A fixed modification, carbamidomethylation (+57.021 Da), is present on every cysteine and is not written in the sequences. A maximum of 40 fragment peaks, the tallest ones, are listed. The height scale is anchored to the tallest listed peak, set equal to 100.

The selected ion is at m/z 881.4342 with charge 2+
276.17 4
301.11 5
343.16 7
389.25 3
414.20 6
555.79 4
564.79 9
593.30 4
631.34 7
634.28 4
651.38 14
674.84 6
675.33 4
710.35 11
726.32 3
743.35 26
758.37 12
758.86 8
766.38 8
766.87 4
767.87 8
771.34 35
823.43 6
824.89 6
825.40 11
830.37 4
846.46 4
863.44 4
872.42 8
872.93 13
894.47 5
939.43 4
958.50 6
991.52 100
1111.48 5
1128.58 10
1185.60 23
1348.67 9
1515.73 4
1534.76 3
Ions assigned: y2 276.17, int(NDA) 301.11, b3 343.16, y3 389.25, b4 414.20, y10-H2O^2 555.79, y10^2 564.79, y11^2 593.30, b6 634.28, y5 651.38, y12^2 674.84, y13^2 710.35, a7 743.35, y14-H2O^2 758.86, y14^2 767.87, b7 771.34, y7 823.43, y15^2 824.89, p-H2O^2 872.42, p-NH3^2 872.93, y8 894.47, b9 939.43, y9 991.52, b11 1111.48, y10 1128.58, y11 1185.60, y12 1348.67
Likeliest peptide: INDAYGHPAGDYVLTR
ID confidence: very high, 99%
Molecular formula: C78H116N22O25; Theoretical neutral mass: 1760.8482 Da; Precursor error: +3.2 ppm; Cleavages seen: 12 of 15; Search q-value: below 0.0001; From protein: diguanylate cyclase (MXAN_5199, Q1D1X1); Order not fixed by the main ion series: G10-D11, Y12-V13, T15-R16

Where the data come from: Species of origin: Myxococcus xanthus DK 1622. The protease used was trypsin. Spectra from Orbitrap Exploris 480, fragmentation method HCD.